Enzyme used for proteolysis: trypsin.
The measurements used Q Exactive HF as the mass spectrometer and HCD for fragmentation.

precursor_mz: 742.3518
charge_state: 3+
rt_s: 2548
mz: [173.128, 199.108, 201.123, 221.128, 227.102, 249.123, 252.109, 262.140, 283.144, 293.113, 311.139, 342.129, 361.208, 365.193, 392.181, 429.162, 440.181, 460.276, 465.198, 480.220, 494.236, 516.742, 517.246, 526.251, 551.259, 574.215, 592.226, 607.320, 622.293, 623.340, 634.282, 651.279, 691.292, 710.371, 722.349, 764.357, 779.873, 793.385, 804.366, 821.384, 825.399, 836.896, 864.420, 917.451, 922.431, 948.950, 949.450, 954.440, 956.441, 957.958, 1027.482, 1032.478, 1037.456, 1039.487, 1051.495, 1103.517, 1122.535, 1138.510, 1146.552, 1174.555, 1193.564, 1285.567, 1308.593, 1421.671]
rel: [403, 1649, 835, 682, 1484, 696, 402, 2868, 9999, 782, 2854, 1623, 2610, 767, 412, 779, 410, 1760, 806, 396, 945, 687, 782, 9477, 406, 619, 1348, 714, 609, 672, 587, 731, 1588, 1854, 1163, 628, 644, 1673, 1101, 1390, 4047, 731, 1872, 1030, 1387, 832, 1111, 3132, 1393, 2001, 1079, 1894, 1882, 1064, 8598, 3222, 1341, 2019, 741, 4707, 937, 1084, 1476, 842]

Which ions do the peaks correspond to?
internal-PE-CO (199.108) | internal-PE (227.102) | internal-NH (252.109) | y2 (262.140) | a2 (283.144) | internal-YE (293.113) | b2 (311.139) | internal-PED (342.129) | y3 (361.208) | internal-INH (365.193) | internal-PEDS (429.162) | b3 (440.181) | y4 (460.276) | internal-DSYV (465.198) | internal-NHLD (480.220) | internal-EINH (494.236) | b8^2+ (516.742) | y9-H2O^2+ (517.246) | y9^2+ (526.251) | internal-PEDSY (592.226) | y5 (623.340) | internal-PEDSYV (691.292) | y6 (710.371) | y14^2+ (779.873) | b6 (804.366) | y7 (825.399) | y15^2+ (836.896) | b7 (917.451) | y17-H2O^2+ (948.950) | y17-NH3^2+ (949.450) | y8 (954.440) | y17^2+ (957.958) | b8 (1032.478) | y18^2+ (1039.487) | y9 (1051.495) | b9 (1103.517) | y10 (1122.535) | a10 (1146.552) | b10 (1174.555) | y11 (1193.564) | y12 (1308.593) | y13 (1421.671)

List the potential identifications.
- FYEINHLDAAPEDSYVVDK 99%
Likely co-fragmented peptide: VTFTDTGLESEMR/2 at m/z 743.35, with b2 (201.123) | y5 (651.279) | y6 (764.357) | y7 (821.384) | y8 (922.431) | y9 (1037.456) | y10 (1138.510) | y11 (1285.567)